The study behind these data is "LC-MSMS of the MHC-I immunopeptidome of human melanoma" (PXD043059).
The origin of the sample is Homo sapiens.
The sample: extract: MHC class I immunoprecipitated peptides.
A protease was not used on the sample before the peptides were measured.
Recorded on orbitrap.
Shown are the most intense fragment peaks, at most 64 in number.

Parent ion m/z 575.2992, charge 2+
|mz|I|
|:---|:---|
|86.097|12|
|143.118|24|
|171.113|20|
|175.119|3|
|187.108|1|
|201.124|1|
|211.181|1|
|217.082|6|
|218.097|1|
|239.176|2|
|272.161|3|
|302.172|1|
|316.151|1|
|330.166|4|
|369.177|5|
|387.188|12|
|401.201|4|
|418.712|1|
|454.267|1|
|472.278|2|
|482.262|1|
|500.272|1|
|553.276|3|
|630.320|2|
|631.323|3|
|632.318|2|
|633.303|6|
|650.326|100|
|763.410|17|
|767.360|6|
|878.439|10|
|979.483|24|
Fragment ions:
L/I immonium 86.097
a2 143.118
b2 171.113
y1 175.119
internal-VT 201.124
internal-TD 217.082
b3 272.161
internal-VTD 316.151
internal-TDI 330.166
b4-H2O 369.177
b4 387.188
a5 472.278
b5-H2O 482.262
b5 500.272
y4 553.276
y5-H2O 632.318
y5-NH3 633.303
y5 650.326
y6 763.410
y7 878.439
y8 979.483
Peptide candidates:
  AVTDIPTYNR: 0.99
Modified residues: none; Calculated mass: 1148.5826 Da; Precursor error: +1.1 ppm; Matched intensity: 91%; Bond coverage: 6 of 9; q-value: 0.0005; Source protein: Synaptotagmin-14 (SYT14, Q8NB59); Organism: Homo sapiens; Order taken from the database: A1-V2, T7-N9